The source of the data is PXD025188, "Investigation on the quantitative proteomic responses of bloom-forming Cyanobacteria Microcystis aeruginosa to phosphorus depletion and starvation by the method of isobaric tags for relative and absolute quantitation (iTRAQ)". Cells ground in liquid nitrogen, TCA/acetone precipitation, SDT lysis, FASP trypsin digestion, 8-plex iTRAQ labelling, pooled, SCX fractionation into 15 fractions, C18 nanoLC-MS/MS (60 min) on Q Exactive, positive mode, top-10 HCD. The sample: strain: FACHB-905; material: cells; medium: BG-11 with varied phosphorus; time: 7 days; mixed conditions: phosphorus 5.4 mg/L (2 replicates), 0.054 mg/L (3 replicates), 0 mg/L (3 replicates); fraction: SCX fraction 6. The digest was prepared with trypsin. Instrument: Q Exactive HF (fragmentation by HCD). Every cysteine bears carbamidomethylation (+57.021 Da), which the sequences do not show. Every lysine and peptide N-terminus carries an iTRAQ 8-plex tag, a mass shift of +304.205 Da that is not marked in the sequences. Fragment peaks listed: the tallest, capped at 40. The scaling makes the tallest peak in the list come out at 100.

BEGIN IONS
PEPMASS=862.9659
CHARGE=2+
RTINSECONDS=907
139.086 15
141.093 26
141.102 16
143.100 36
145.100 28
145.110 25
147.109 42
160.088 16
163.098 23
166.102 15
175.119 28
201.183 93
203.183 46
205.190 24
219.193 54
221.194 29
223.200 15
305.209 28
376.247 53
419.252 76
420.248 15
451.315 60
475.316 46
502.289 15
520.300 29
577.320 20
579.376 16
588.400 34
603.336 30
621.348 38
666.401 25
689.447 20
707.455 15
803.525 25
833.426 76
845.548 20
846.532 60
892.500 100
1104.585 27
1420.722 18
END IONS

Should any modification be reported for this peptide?
No, none.

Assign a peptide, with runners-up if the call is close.
NTTPDPESGAK 99%

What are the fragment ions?
* 451.32 = y1 +K
* 579.38 = y3 +GA
* 666.40 = y4 +S
* 892.50 = y6 +PE
* 1104.59 = y8 +PD
* 419.25 = b1 +N
* 520.30 = b2 +T
* 621.35 = b3 +T
* 833.43 = b5 +PD
* 502.29 = b2-18
* 603.34 = b3-18
* 305.21 = tag ion

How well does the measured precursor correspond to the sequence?
Referenced to the computed m/z of 862.9674, the error is -1.7 ppm.